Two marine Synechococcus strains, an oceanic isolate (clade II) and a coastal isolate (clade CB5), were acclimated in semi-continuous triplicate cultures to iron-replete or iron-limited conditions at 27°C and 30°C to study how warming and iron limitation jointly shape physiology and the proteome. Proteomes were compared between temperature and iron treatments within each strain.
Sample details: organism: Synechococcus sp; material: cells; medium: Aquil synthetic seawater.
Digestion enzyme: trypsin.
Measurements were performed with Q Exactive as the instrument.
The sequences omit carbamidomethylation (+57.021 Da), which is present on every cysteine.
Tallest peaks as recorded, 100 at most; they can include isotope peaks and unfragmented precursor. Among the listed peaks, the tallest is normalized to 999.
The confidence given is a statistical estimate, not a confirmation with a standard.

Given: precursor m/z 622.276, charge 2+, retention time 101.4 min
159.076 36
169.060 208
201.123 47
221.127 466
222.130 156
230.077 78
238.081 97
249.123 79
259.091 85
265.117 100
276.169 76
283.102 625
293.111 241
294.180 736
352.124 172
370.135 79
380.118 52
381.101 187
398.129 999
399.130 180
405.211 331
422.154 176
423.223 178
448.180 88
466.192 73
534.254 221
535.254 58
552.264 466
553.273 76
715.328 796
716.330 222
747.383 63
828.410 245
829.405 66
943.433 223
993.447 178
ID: EGNDLYEEFK (prob. 0.99)
Chemical formula: C55H78N12O21
Calculated mass: 1242.5404 Da
Bonds covered: 6 of 9
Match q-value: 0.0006
Residues the ladder does not order: E1-N3, F9-K10
Assignments:
159.076,a2
169.060,b2-H2O
230.077,internal-ND
259.091,internal-EE
265.117,internal-YE-CO
276.169,y2-H2O
283.102,b3-H2O
293.111,internal-YE
294.180,y2
398.129,b4-H2O
399.130,b4-H2O isotope
405.211,y3-H2O
422.154,internal-YEE
423.223,y3
534.254,y4-H2O
535.254,y4-H2O isotope
552.264,y4
715.328,y5
716.330,y5 isotope
828.410,y6
943.433,y7